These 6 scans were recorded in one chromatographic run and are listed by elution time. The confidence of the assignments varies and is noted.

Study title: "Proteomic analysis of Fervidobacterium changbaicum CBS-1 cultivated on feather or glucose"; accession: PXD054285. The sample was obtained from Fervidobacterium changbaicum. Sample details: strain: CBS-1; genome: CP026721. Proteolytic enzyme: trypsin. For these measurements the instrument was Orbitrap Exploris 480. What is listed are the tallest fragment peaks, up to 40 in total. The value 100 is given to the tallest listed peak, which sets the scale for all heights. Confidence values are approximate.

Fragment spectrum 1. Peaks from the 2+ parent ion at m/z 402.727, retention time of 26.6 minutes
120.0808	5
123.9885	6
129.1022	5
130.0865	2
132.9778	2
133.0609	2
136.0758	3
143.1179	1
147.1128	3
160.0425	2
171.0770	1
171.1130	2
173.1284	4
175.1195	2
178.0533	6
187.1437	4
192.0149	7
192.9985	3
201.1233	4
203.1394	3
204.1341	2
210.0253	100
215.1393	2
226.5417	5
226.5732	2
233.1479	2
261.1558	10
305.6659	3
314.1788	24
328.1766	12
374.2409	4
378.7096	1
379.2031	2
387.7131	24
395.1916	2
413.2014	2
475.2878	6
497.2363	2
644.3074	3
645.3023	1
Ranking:
1) ESITIGGK - strong, 90%
Bonds covered: 5 of 7
Peaks accounted for:
| m/z | ion |
|---|---|
| 261.1558 | y_3 |
| 475.2878 | y_5 |
| 129.1022 | y_1-H2O |
| 374.2409 | y_4 |
| 147.1128 | y_1 |
| 130.0865 | y_1-NH3 |
| 204.1341 | y_2 |
| 413.2014 | b_4-H2O |

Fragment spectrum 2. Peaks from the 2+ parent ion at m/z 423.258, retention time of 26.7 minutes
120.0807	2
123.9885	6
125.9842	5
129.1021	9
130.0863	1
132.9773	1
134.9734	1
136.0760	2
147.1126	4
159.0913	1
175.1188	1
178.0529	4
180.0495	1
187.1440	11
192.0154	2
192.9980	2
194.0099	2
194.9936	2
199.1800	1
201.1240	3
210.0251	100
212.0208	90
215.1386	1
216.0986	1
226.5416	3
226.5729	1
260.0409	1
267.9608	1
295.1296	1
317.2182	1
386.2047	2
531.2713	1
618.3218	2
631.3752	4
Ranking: unknown

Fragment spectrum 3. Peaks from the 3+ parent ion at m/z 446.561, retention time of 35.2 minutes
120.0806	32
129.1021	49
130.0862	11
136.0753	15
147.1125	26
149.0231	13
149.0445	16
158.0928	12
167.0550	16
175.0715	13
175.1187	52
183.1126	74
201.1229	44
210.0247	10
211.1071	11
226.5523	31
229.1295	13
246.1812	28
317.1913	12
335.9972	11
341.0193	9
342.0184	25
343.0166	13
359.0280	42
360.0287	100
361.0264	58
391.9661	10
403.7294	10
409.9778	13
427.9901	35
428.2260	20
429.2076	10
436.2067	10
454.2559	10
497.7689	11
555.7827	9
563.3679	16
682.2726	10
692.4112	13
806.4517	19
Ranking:
1) EVDSTNEFLKR - very strong, 99%
Bonds covered: 6 of 10
Peaks accounted for:
| m/z | ion |
|---|---|
| 175.1187 | y_1 |
| 201.1229 | a_2 |
| 120.0806 | imm F |
| 806.4517 | y_6 |
| 563.3679 | y_4 |
| 692.4112 | y_5 |
| 158.0928 | y_1-NH3 |
| 497.7689 | y_8 2+ |
| 211.1071 | b_2-H2O |
| 454.2559 | y_7 2+ |
| 403.7294 | y_6 2+ |

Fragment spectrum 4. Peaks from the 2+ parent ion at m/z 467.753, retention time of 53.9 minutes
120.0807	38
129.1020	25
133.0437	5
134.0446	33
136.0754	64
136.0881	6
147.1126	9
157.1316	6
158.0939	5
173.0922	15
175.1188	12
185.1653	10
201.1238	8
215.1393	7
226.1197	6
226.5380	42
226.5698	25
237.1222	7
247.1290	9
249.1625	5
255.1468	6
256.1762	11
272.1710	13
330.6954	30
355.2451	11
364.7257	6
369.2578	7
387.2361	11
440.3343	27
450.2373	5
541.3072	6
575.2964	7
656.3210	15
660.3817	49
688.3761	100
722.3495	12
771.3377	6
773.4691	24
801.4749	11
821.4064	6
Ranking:
1) LVRDGFLD - very strong, 99%
Bonds covered: 6 of 7
Peaks accounted for:
| m/z | ion |
|---|---|
| 688.3761 | b_6 |
| 660.3817 | a_6 |
| 120.0807 | imm F |
| 134.0446 | y_1 |
| 773.4691 | a_7 |
| 722.3495 | y_6 |
| 801.4749 | b_7 |
| 185.1653 | a_2 |
| 247.1290 | y_2 |
| 369.2578 | b_3 |
| 541.3072 | b_5 |
| 821.4064 | y_7 |

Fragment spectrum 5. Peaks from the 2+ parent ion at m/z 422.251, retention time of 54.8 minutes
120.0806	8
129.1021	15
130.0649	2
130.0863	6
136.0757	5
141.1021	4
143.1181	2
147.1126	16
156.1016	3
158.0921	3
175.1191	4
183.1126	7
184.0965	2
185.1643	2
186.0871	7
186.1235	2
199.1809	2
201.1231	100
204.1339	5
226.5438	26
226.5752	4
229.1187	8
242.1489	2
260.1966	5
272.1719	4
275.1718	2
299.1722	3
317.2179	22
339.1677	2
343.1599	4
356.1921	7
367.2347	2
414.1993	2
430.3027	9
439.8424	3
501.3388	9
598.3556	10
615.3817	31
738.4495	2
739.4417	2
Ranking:
1) DLNAIGLK - very strong, 99%
Bonds covered: 6 of 7
Peaks accounted for:
| m/z | ion |
|---|---|
| 201.1231 | a_2 |
| 615.3817 | y_6 |
| 317.2179 | y_3 |
| 147.1126 | y_1 |
| 129.1021 | y_1-H2O |
| 598.3556 | y_6-NH3 |
| 501.3388 | y_5 |
| 430.3027 | y_4 |
| 229.1187 | b_2 |
| 356.1921 | internal NAIG |
| 186.0871 | internal NA |
| 130.0863 | y_1-NH3 |
| 260.1966 | y_2 |
| 343.1599 | b_3 |
| 158.0921 | internal NA-CO |
| 299.1722 | internal LNA |
| 242.1489 | internal AIG |
| 414.1993 | b_4 |

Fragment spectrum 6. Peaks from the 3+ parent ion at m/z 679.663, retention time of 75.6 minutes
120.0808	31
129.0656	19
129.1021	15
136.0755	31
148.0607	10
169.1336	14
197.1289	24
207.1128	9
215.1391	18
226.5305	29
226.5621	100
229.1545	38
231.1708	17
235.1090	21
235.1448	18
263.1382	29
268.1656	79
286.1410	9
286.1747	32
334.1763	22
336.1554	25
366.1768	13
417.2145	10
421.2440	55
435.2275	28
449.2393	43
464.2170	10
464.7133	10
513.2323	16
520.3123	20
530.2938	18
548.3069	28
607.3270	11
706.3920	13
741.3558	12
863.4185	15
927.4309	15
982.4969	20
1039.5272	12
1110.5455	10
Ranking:
1) AGIDIHVFEQPVAM[Oxidation]HDIE - strong, 90%
Bonds covered: 7 of 17
Peaks accounted for:
| m/z | ion |
|---|---|
| 120.0808 | imm F |
| 982.4969 | b_9 |
| 129.0656 | b_2 |
| 513.2323 | y_4 |
| 927.4309 | y_8 |
| 706.3920 | b_7 |
| 607.3270 | b_6 |
| 148.0607 | y_1 |
| 1110.5455 | b_10 |
| 464.2170 | y_8 2+ |